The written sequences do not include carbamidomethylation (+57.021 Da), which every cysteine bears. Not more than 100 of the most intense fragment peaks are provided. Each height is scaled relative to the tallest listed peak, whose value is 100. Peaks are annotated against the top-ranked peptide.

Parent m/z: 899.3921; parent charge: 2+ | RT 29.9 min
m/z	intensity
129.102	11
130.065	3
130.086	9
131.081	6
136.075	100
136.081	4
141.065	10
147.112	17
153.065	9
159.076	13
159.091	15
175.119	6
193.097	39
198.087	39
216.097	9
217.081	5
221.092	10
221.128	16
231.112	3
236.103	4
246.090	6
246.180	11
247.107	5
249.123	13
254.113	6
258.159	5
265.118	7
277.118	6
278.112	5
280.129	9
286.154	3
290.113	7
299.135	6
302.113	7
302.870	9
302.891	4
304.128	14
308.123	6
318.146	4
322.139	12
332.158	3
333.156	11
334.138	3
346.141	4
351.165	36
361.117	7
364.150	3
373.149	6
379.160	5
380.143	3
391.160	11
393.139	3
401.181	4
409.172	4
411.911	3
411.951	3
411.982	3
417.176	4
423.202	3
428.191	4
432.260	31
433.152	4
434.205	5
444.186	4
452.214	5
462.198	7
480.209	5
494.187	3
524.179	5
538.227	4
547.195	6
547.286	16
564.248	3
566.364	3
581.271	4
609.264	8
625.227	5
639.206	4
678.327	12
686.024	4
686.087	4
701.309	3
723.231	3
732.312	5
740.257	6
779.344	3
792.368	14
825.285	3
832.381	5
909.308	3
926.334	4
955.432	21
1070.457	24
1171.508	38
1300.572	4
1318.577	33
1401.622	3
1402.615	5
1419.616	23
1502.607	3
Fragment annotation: y1 +K 147.112 | y2 +V 246.180 | y3 +W 432.260 | y4 +D 547.286 | y5 +M 678.327 | y6 +N 792.368 | y7 +Y 955.432 | y8 +D 1070.457 | y9 +T 1171.508 | y10 +F 1318.577 | y11 +T 1419.616 | b2 +AS 159.076 | b3 +G 216.097 | b4 +Y 379.160 | b5 +T 480.209 | y1-H2O 129.102 | y1-NH3 130.086 | y10-H2O 1300.572 | y11-H2O 1401.622 | y11-H2O 2+ 701.309 | b2-H2O 141.065 | b3-H2O 198.087 | b5-H2O 462.198 | b6-H2O 609.264 | a2 131.081 | a4 351.165 | a5 452.214 | internal-GY-CO 193.097 | internal-TD 217.081 | internal-GY 221.092 | internal-TF-CO 221.128 | internal-TF-H2O 231.112 | internal-NM 246.090 | internal-YT-H2O 247.107 | internal-TF 249.123 | internal-WV-CO 258.159 | internal-YT 265.118 | internal-YN 278.112 | internal-WV 286.154 | internal-SGY-H2O 290.113 | internal-DW 302.113 | internal-GYT-H2O 304.128 | internal-SGY 308.123 | internal-GYT 322.139 | internal-FTD-H2O 346.141 | internal-NMD 361.117 | internal-FTD 364.150 | internal-TDY 380.143 | internal-DYN 393.139 | internal-DWV 401.181 | internal-SGYT 409.172 | internal-MDW 433.152 | internal-TDYN 494.187 | internal-DYNM 524.179 | internal-NMDW 547.195 | Y immonium 136.075 | W immonium 159.091 | y11-H2O 13C 1402.615
Likeliest peptide: ASGYTFTDYNMDWVK
P(correct): 0.99
Modified residues: none
Chemical formula: C82H112N18O26S
Error: -1.1 ppm
Matched intensity: 79%
Bond coverage: 13 of 14
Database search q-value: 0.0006
Protein match: Immunoglobulin heavy variable V1-18 (Ighv1-18, A0A0A6YXN4)
Taxon: Mus musculus

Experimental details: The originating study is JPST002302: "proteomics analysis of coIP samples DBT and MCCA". The specimen is from Mus musculus. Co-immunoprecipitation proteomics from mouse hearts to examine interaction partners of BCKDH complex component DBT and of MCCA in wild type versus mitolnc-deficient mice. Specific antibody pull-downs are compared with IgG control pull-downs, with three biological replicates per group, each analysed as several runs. Experimental condition: genotype: wild type; treatment: IgG control pull-down. Digested with trypsin. These are HCD spectra acquired on Q Exactive.